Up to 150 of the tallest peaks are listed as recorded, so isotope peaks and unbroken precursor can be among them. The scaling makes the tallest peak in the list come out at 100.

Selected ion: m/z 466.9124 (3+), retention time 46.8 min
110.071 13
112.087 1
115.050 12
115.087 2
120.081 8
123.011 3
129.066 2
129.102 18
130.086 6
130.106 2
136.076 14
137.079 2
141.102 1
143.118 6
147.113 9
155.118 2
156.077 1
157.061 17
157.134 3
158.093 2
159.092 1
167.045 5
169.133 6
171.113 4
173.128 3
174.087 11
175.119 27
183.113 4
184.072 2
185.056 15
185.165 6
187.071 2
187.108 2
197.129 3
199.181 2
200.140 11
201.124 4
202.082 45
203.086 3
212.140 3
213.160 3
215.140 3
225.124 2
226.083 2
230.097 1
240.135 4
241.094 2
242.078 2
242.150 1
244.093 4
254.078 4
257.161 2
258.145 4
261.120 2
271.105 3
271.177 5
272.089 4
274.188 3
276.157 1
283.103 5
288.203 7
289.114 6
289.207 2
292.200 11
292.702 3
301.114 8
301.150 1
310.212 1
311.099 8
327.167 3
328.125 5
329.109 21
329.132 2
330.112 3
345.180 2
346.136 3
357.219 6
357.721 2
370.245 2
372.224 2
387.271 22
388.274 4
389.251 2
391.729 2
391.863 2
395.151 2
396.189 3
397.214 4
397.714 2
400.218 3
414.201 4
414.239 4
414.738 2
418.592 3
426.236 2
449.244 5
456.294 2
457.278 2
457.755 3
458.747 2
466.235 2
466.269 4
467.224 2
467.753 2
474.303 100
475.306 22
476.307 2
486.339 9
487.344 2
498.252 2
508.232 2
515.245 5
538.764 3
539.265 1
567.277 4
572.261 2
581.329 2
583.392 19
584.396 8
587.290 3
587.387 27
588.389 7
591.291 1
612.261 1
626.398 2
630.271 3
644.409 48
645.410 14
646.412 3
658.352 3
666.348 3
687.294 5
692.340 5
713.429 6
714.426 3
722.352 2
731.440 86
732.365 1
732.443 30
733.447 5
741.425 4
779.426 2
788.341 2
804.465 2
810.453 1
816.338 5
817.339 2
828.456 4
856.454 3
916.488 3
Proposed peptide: KGDVDDGEPVLVR, highly likely, 90%
Molecular formula: C59H99N17O22
Monoisotopic mass: 1397.7151 Da
Matched intensity: 15%
Bond coverage: 10 of 12
Precursor neutral mass: 1397.715 Da
Assigned peaks:
imm. R-NH3: 112.09
y1-NH3: 158.09
y1: 175.12
y2-NH3: 257.16
y2: 274.19
y5(2+): 292.20
y5(2+) isotope: 292.70
b3: 301.15
y3-NH3: 370.25
a4: 372.22
y3: 387.27
y3 isotope: 388.27
b4: 400.22
y4: 486.34
y4 isotope: 487.34
b5: 515.25
y5: 583.39
y5 isotope: 584.40
b6-H2O: 612.26
b6: 630.27
b7: 687.29
a8: 788.34
b8: 816.34
b8 isotope: 817.34

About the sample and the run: Protease used: trypsin. Note that the data were acquired on Orbitrap Exploris 480 with HCD fragmentation.